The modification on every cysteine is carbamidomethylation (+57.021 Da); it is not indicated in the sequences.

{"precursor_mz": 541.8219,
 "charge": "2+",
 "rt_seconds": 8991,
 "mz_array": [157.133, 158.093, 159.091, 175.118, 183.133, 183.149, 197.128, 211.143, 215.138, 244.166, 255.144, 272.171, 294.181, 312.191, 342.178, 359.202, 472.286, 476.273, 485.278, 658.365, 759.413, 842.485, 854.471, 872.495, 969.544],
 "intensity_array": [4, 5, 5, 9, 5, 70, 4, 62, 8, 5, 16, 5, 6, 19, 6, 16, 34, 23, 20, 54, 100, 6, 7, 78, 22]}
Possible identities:
* LPLTWLSPR (prob. 99%)
Modified residues: none; Molecular formula: C52H83N13O12; Mass error: +0.8 ppm; Backbone bonds with an ion: 8 of 8; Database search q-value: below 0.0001; Protein: 4-hydroxy-tetrahydrodipicolinate synthase (dapA, Q9I4W3); Measured neutral mass: 1081.629 Da
Matched peaks: 158.093 y1-NH3, 159.091 imm. W, 175.118 y1, 183.149 a2, 197.128 internal-LT-H2O, 211.143 b2, 215.138 internal-LT, 255.144 y2-NH3, 272.171 y2, 294.181 internal-PLT-H2O, 312.191 internal-PLT, 342.178 y3-NH3, 359.202 y3, 472.286 y4, 476.273 y8-H2O^2+, 485.278 y8^2+, 658.365 y5, 759.413 y6, 872.495 y7, 969.544 y8

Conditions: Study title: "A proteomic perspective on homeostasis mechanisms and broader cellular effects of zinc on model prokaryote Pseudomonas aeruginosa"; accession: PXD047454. The origin of the sample is Pseudomonas aeruginosa PAO1. Recorded for this sample: material: cells; medium: M9 minimal medium; time: 16 h (mid-log phase). Digestion of the proteins employed trypsin. Data were collected on Q Exactive.